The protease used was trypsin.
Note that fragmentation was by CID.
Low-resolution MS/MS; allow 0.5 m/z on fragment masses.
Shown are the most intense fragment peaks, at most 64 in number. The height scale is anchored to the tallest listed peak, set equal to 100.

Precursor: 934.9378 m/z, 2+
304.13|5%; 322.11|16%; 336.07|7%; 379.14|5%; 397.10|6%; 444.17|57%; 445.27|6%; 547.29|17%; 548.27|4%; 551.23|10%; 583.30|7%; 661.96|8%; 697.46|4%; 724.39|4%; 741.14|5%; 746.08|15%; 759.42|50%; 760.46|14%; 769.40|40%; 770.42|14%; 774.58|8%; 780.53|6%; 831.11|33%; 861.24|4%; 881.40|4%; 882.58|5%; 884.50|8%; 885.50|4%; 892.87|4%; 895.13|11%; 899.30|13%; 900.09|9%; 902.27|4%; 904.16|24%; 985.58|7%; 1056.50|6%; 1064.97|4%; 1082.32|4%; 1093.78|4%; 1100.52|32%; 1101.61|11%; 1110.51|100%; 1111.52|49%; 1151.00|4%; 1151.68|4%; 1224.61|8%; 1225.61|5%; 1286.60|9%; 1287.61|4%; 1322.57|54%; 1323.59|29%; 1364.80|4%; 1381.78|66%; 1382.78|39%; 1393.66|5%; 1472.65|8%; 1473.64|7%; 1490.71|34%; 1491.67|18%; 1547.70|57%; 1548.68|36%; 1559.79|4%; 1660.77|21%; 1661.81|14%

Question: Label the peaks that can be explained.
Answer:
397.10	y3
583.30	y4
769.40	y5
884.50	y6
1110.51	y8
1322.57	y10
661.96	y10 2+
1393.66	y11
697.46	y11 2+
1490.71	y12
746.08	y12 2+
1547.70	y13
774.58	y13 2+
1660.77	y14
831.11	y14 2+
899.30	y15 2+
322.11	b3
547.29	b6
759.42	b8
985.58	b10
1100.52	b11
551.23	b11 2+
1286.60	b12
1559.79	b14
304.13	b3-H2O
548.27	b6 isotope
760.46	b8 isotope
770.42	y5 isotope
885.50	y6 isotope
1101.61	b11 isotope
1111.52	y8 isotope
1287.61	b12 isotope
1323.59	y10 isotope
1491.67	y12 isotope
1548.68	y13 isotope
1661.81	y14 isotope

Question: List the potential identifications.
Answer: {"AHIGPAPDPEDWWSYK": "99%"}

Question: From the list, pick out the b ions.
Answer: b3, b6, b8, b10, b11, b12 and b14.

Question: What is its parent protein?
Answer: Carbonic anhydrase-related protein 11 (Ca11, O70354, Mus musculus), residues 23 to 38; it is shared, with other genes numbering 4.

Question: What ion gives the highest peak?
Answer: m/z 1110.51 is labelled y8, which refers to the last 8 residues (PEDWWSYK), charge 1+.

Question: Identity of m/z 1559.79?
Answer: m/z 1559.79 represents b14, namely the first 14 residues (AHIGPAPDPEDWWS), charge 1+.